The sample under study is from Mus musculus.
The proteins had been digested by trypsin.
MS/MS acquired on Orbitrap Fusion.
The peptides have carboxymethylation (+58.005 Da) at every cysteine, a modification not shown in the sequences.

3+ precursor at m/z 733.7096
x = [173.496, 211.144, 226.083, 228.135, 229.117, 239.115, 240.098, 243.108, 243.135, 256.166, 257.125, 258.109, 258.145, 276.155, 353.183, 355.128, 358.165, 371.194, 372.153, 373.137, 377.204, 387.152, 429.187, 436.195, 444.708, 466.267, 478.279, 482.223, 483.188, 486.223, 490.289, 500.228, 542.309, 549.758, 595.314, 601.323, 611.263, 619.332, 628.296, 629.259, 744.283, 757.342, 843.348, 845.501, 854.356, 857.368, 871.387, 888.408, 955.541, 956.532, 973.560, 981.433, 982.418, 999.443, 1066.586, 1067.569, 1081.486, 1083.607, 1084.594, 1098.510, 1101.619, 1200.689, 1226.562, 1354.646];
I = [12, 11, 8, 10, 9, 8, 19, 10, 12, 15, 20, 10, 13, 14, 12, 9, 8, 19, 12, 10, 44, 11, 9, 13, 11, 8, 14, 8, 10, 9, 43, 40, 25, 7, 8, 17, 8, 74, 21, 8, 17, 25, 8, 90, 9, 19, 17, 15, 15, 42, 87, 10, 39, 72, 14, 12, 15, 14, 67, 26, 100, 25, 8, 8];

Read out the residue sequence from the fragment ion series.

Precursor: m/z 733.7096; charge: 3+; neutral mass: 2198.107 Da.

y-ion ladder, read starting at the C-terminus, from H2O plus a proton (19.018):
y2 276.155: +257.137 = possibly E + K, or R + T (order not shown)
y3 377.204: +101.049 = T
y4 490.289: +113.085 = L/I
y5 619.332: +129.043 = E
y7 845.501: +226.169 = a mass that would fit L/I + L/I
y8 973.560: +128.059 = Q
y9 1101.619: +128.059 = Q
y10 1200.689: +99.070 = V
From the final y ion to the whole peptide (MH+): 998.43 = an unread stretch

We read the b series from the N-terminus, starting from a proton (1.007):
b(n) 256.166: +255.159 = possibly R + V (order not shown)
b(n) 371.194: +115.028 = D
b(n) 628.296: +257.102 = possibly A + W, or E + Q (order not shown)
b(n) 757.342: +129.046 = E
b(n) 871.387: +114.045 = N
b(n) 999.443: +128.056 = Q
b(n) 1098.510: +99.067 = V
b(n) 1226.562: +128.052 = Q

From these steps alone: [255.159 Da]D[257.102 Da]ENQVQQ[226.169 Da]ELT[257.137 Da]. Mass does not tell L from I, so L stands for either.

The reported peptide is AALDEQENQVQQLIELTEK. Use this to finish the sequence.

AAL accounts for the 255.159 gap (calc. 255.158).
EQ accounts for the 257.102 gap (calc. 257.101).
LI accounts for the 226.169 gap (calc. 226.168).
EK accounts for the 257.137 gap (calc. 257.138).
Its calculated mass is 2198.107 Da, and the precursor gives 2198.107.

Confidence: very strong
Matched peaks:
y(2): 276.16
y(3): 377.20
y(4): 490.29
y(5): 619.33
y(7): 845.50
y(8): 973.56
y(9): 1101.62
y(10): 1200.69
b(3): 256.17
b(4): 371.19
b(6): 628.30
b(7): 757.34
b(8): 871.39
b(9): 999.44
b(10): 1098.51
b(11): 1226.56
y(2)-18: 258.15
y(5)-18: 601.32
y(8)-18: 955.54
y(8)-17: 956.53
y(8)-18(2+): 478.28
y(9)-18: 1083.61
y(9)-17: 1084.59
y(9)-18(2+): 542.31
b(4)-18: 353.18
b(5)-18: 482.22
b(8)-17: 854.36
b(9)-18: 981.43
b(9)-17: 982.42
b(10)-17: 1081.49
int(QV): 228.14
int(LD): 229.12
int(EQ-18): 240.10
int(NQ): 243.11
int(IE): 243.14
int(QQ): 257.13
int(EQ): 258.11
int(DEQ-18): 355.13
int(LDE): 358.17
int(QEN): 372.15
int(DEQ): 373.14
int(EQE): 387.15
int(LDEQ): 486.22